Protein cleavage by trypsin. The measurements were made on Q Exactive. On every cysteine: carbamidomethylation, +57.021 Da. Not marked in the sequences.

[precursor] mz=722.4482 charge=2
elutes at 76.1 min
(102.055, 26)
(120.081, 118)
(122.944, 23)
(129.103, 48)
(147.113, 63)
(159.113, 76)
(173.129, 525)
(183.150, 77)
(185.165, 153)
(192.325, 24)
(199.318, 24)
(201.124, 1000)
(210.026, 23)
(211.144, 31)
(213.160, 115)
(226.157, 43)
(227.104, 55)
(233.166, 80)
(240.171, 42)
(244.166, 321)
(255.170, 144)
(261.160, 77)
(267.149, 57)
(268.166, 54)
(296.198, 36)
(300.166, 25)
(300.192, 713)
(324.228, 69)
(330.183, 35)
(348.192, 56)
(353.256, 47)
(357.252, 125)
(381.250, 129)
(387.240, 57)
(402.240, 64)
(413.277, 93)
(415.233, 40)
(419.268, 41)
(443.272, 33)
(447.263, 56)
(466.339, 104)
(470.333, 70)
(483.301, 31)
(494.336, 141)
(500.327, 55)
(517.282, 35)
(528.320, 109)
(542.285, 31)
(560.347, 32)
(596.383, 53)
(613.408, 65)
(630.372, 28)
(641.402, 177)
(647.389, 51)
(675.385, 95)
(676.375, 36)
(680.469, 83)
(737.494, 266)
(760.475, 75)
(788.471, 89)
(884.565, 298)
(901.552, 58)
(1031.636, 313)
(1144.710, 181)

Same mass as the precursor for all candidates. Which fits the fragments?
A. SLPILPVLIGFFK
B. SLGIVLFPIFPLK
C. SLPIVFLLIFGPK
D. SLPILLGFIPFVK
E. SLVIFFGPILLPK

Choice E (SLVIFFGPILLPK). How many b and y ions match? 2 for A, 3 for B, 3 for C, 2 for D and 13 for E.

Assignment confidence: 90%
Peak annotations: {"immonium F": 120.081, "y1-18": 129.103, "y1": 147.113, "a2": 173.129, "internal PI-28": 183.150, "internal LV-28": 185.165, "b2": 201.124, "internal PI": 211.144, "internal LV": 213.160, "y2-18": 226.157, "internal IF-28": 233.166, "y2": 244.166, "internal IF": 261.160, "internal GPI": 268.166, "b3": 300.192, "internal PIL": 324.228, "y3": 357.252, "internal GPIL": 381.250, "b4": 413.277, "internal FGPI": 415.233, "y4": 470.333, "b5": 560.347, "y6": 680.469, "y7": 737.494, "y8": 884.565, "y9": 1031.636, "y10": 1144.710}